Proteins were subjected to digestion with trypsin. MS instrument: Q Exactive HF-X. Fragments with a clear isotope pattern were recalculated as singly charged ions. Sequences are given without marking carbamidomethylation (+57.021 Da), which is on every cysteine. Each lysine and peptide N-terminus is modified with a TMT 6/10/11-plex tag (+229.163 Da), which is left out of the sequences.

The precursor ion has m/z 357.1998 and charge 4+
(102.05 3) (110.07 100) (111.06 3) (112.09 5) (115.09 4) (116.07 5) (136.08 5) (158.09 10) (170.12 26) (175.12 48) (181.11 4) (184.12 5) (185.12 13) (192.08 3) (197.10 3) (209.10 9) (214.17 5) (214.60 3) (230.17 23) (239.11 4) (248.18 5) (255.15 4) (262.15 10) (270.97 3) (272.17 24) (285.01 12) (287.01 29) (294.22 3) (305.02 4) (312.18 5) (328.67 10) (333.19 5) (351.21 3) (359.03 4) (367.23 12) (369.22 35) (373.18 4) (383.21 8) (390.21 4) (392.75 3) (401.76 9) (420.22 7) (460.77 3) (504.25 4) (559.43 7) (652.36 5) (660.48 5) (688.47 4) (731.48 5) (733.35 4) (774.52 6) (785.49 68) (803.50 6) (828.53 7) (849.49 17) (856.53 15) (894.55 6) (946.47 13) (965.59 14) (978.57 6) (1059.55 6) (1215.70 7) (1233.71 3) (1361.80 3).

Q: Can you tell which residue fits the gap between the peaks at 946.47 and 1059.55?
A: Delta = 113.08; match: leucine or isoleucine (L/I) (residue mass 113.08).

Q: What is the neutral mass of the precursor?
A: Using (m/z − 1.00728) × 4, the mass is 1424.770 Da.

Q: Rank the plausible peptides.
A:
- HLGRPSESSAR | 0.99

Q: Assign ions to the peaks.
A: 102.05 Imm-E, 110.07 Imm-H, 112.09 Imm-R-NH3, 158.09 y1-NH3, 175.12 y1, 184.12 b1++, 230.17 intact tag, 333.19 y3, 367.23 b1, 420.22 y4, 733.35 y7, 946.47 y9, 1059.55 y10

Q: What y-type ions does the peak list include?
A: y1, y3, y4, y7, y9 and y10.

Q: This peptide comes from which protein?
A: Protein cordon-bleu (COBL, O75128), residues 779 to 789.

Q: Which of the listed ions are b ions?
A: b1.

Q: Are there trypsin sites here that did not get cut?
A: The peptide contains none.